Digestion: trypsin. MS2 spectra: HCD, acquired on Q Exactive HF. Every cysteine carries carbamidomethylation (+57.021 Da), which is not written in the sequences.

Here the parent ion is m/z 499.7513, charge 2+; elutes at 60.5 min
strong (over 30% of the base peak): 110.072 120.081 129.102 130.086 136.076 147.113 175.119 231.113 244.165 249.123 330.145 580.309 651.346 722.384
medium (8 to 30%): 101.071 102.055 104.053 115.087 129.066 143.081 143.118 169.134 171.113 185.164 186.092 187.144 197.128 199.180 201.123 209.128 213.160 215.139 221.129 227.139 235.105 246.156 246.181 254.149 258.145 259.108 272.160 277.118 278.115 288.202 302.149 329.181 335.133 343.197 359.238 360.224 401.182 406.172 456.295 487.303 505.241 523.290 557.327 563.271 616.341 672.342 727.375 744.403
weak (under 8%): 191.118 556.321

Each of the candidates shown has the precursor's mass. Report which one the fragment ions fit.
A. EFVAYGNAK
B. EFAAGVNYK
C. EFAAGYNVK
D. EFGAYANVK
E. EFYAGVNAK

Candidate C. Matched fragment ions of the b and y series: 3 for A, 6 for B, 8 for C, 5 for D and 3 for E.

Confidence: 99%
Ion assignments:
147.11  y(1) +K
246.18  y(2) +V
360.22  y(3) +N
523.29  y(4) +Y
580.31  y(5) +G
651.35  y(6) +A
722.38  y(7) +A
277.12  b(2) +EF
129.10  y(1)-H2O
130.09  y(1)-NH3
343.20  y(3)-NH3
259.11  b(2)-H2O
330.15  b(3)-H2O
401.18  b(4)-H2O
102.06  a(1)
249.12  a(2)
101.07  int(AG-CO)
115.09  int(AA-CO)
129.07  int(AG)
143.08  int(AA)
278.12  int(YN)
335.13  int(GYN)
406.17  int(AGYN)
120.08  F immonium
136.08  Y immonium